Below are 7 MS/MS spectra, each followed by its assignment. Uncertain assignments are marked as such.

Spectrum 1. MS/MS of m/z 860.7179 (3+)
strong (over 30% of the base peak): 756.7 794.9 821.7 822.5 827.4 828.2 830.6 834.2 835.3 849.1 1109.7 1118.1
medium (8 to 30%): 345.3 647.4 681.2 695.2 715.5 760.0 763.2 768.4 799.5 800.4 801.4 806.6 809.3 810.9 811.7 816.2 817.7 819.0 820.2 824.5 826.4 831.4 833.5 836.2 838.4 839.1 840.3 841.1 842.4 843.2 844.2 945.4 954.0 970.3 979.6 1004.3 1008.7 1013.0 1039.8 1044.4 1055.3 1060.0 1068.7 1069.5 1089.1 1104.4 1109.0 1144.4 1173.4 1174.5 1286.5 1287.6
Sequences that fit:
  C(+57.02)NES(+79.97)LC(+57.02)HSPKIEVTEC(+57.02)PIPTK as its M+1 isotope [possible, 55%]
  C(+57.02)NESLC(+57.02)HS(+79.97)PKIEVTEC(+57.02)PIPTK as its M+1 isotope [possible, 40%]
The site of the modification is ambiguous.
Peaks accounted for (first sequence): 345.3 (y3) | 647.4 (b10^2+) | 715.5 (y6) | 756.7 (y13^2+) | 768.4 (b12^2+) | 817.7 (b13^2+) | 826.4 (y7-18) | 828.2 (prec-98^3+) | 844.2 (b6) | 945.4 (y8) | 970.3 (b8-98) | 1044.4 (y9) | 1118.1 (b18^2+) | 1173.4 (y10) | 1174.5 (y10 13C) | 1286.5 (y11) | 1287.6 (y11 13C)

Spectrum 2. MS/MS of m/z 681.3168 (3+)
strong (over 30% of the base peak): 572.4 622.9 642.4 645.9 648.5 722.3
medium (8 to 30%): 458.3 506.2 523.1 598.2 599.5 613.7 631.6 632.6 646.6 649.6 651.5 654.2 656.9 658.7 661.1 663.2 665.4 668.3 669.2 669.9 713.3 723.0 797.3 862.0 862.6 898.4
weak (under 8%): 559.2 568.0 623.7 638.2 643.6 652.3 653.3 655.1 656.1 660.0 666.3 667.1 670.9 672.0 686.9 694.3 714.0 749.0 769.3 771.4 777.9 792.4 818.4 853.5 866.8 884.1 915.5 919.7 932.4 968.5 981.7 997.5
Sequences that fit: unidentified

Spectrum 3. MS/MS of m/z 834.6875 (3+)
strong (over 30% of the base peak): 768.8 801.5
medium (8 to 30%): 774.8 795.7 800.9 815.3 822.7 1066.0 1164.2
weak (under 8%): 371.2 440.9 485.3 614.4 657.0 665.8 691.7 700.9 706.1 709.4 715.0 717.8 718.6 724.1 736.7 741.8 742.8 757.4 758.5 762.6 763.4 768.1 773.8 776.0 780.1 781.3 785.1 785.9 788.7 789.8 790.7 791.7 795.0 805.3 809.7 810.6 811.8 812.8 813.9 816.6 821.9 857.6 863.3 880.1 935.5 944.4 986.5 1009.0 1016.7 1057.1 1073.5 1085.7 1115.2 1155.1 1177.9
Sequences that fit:
  SREQSSEASET(+79.97)GVSENEENPVR as its M+1 isotope [possible, 40%]
  SREQSSEAS(+79.97)ETGVSENEENPVR as its M+1 isotope [unlikely, 15%]
  SREQS(+79.97)SEASETGVSENEENPVR as its M+1 isotope [unlikely, 10%]
  SREQSS(+79.97)EASETGVSENEENPVR as its M+1 isotope [unlikely, 10%]
  none of these [unlikely, 25%]
The site of the modification is ambiguous.
Peaks accounted for (first sequence): 371.2 (y3) | 485.3 (y4) | 709.4 (b14-98^2+) | 715.0 (b13^2+) | 758.5 (b14^2+) | 773.8 (b15-98^2+) | 801.5 (prec-98^3+) | 822.7 (b15^2+) | 1009.0 (b18^2+) | 1066.0 (b19^2+) | 1164.2 (b21^2+)

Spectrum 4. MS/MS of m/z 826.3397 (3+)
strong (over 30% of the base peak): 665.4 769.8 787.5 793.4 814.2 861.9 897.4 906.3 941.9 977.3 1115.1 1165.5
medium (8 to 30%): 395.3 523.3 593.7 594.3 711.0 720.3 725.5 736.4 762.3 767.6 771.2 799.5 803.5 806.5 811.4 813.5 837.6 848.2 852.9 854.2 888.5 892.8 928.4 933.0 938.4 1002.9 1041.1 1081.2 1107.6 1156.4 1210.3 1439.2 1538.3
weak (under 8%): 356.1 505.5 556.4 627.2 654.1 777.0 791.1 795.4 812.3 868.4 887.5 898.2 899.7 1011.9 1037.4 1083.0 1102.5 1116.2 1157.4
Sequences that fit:
  S(+79.97)GSAAS(+79.97)MAEEEASAVTTAAAQFTK as its M+1 isotope [possible, 45%]
  SGS(+79.97)AAS(+79.97)MAEEEASAVTTAAAQFTK as its M+1 isotope [unlikely, 35%]
  S(+79.97)GS(+79.97)AASMAEEEASAVTTAAAQFTK as its M+1 isotope [unlikely, 15%]
The site of the modification is ambiguous.
Peaks accounted for (first sequence): 356.1 (b5-98) | 395.3 (y3) | 523.3 (y4) | 594.3 (y5) | 654.1 (b7-98) | 665.4 (y6) | 720.3 (b14^2+) | 736.4 (y7) | 769.8 (b15^2+) | 771.2 (b16-98^2+) | 793.4 (prec-98^3+) | 811.4 (b16-18^2+) | 854.2 (b9-98 or y17-18^2+) | 861.9 (b17-18^2+) | 892.8 (b19-98^2+) | 897.4 (b18-18^2+) | 906.3 (b18^2+) | 928.4 (y18^2+ or b20-98^2+) | 933.0 (b19-18^2+) | 938.4 (y9) | 941.9 (b19^2+) | 977.3 (b20^2+) | 1002.9 (y19-18^2+) | 1011.9 (y19^2+) | 1037.4 (y10) | 1081.2 (b10) | 1083.0 (y21^2+) | 1115.1 (b22^2+) | 1156.4 (b23-18^2+) | 1165.5 (b23^2+) | 1210.3 (b11)

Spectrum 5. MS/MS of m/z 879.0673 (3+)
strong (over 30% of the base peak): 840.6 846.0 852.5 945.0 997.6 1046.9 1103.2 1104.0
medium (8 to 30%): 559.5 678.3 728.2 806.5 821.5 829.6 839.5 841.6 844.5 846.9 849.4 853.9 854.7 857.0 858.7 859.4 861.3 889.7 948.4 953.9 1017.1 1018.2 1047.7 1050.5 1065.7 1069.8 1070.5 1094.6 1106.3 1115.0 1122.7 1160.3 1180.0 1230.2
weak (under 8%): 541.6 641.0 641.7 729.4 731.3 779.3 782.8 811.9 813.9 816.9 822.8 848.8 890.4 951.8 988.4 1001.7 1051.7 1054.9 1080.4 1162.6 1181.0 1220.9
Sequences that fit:
  DTVIIVSEPSEDEES(+79.97)HDLPSVTR as its M+1 isotope [possible, 45%]
  DTVIIVSEPS(+79.97)EDEESHDLPSVTR as its M+1 isotope [unlikely, 25%]
  DTVIIVSEPSEDEESHDLPS(+79.97)VTR as its M+1 isotope [unlikely, 15%]
The site of the modification is ambiguous.
Peaks accounted for (first sequence): 559.5 (y5) | 839.5 (b8-18) | 846.0 (prec-98^3+) | 889.7 (y15^2+) | 948.4 (y17-98^2+) | 953.9 (y16^2+) | 997.6 (y17^2+) | 1046.9 (y18^2+) | 1103.2 (y19^2+) | 1160.3 (y20^2+) | 1180.0 (b21^2+)

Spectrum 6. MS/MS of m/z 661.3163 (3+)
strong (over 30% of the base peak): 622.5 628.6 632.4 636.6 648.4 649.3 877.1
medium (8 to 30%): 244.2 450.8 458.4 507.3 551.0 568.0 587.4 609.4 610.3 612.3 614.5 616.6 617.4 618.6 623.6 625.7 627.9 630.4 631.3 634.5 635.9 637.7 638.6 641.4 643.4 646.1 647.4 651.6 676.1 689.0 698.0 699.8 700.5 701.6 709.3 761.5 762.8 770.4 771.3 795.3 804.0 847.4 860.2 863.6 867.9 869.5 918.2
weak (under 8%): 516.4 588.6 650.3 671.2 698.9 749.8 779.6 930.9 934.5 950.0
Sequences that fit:
  LDNVS(+79.97)HTPSSYIETLPK as its M+1 isotope [possible, 60%]
  LDNVSHT(+79.97)PSSYIETLPK as its M+1 isotope [unlikely, 30%]
The site of the modification is ambiguous.
Peaks accounted for (first sequence): 244.2 (y2) | 458.4 (y4) | 516.4 (b9^2+) | 568.0 (y10^2+) | 587.4 (y5) | 609.4 (b5 or y11-18^2+) | 618.6 (y11^2+) | 628.6 (prec-98^3+) | 632.4 (b11-18^2+) | 641.4 (b11^2+) | 648.4 (b6-98) | 649.3 (b12-98^2+) | 698.0 (b12^2+) | 700.5 (y6) | 701.6 (y6 13C) | 770.4 (y13^2+) | 847.4 (b7) | 863.6 (y7) | 877.1 (y15^2+) | 918.2 (b16^2+) | 934.5 (y16^2+)

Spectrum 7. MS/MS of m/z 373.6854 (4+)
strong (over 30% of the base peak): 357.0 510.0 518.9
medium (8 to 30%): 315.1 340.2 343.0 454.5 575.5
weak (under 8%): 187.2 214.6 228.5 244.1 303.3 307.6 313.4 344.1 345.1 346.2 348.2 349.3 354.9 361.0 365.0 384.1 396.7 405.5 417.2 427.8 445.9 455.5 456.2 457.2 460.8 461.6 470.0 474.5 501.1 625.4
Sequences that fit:
  AGDVLEDS(+79.97)PKRPK [probable, 90%]
Mods: phosphorylation on S8; Calculated mass: 1490.7130 Da; Error: -0.4 ppm; Bonds covered: 5 of 12; Order not shown by the fragments: A1-V4, P9-K13
Peaks accounted for: 313.4 (y5^2+) | 315.1 (a4) | 340.2 (y8-18^3+) | 343.0 (b4) | 396.7 (y6^2+) | 454.5 (y7^2+) | 456.2 (b5) | 457.2 (b5 13C) | 470.0 (y8-98^2+) | 518.9 (y8^2+) | 575.5 (y9^2+)

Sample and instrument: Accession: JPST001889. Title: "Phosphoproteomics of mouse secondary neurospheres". Sample from Mus musculus. Proteins extracted from secondary neurospheres, digested, phosphopeptides enriched by HAMMOC (hydroxy acid-modified metal oxide chromatography), label-free nanoLC-MS/MS on LTQ Orbitrap, Mascot search, phosphopeptide peak areas clustered. Enzyme: trypsin. Instrument = LTQ Orbitrap. Fragment m/z values are accurate only to about 0.5.